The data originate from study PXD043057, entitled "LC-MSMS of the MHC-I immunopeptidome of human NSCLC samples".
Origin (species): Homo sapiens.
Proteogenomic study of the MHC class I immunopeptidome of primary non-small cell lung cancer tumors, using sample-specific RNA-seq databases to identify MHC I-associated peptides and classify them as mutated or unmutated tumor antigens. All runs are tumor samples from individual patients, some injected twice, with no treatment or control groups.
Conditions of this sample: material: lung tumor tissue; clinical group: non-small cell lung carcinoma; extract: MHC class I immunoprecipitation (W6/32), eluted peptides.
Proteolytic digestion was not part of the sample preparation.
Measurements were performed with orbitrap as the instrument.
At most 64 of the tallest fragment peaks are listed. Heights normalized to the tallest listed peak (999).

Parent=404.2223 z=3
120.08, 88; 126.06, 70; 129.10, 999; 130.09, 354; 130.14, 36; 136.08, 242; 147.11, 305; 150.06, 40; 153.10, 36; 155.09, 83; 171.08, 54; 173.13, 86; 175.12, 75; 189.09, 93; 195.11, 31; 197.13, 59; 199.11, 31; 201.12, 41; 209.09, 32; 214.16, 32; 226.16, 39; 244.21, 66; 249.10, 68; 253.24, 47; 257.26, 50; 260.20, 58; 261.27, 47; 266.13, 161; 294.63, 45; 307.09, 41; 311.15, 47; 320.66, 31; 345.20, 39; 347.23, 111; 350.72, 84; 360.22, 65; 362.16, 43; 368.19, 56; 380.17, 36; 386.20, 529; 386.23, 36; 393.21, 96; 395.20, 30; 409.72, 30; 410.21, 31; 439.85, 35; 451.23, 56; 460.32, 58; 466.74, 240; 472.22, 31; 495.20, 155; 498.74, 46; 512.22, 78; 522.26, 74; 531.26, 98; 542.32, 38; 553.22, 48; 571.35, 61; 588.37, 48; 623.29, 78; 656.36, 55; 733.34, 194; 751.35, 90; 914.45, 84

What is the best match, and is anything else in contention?
- HQNDKQISIK: 99%

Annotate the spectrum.
| m/z | ion |
|---|---|
| 129.10 | y1-18 |
| 130.09 | y1-17 |
| 147.11 | y1 |
| 249.10 | b2-17 |
| 260.20 | y2 |
| 266.13 | b2 |
| 347.23 | y3 |
| 362.16 | b3-18 |
| 380.17 | b3 |
| 460.32 | y4 |
| 495.20 | b4 |
| 571.35 | y5-17 |
| 588.37 | y5 |
| 623.29 | b5 |
| 733.34 | b6-18 |
| 751.35 | b6 |

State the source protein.
Histone acetyltransferase KAT6A (KAT6A, Q92794), residues 705 to 714.

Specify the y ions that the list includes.
y1, y2, y3, y4 and y5.

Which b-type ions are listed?
b2, b3, b4, b5 and b6.

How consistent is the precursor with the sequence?
The theoretical m/z is 404.2228, which gives an error of -1.2 ppm.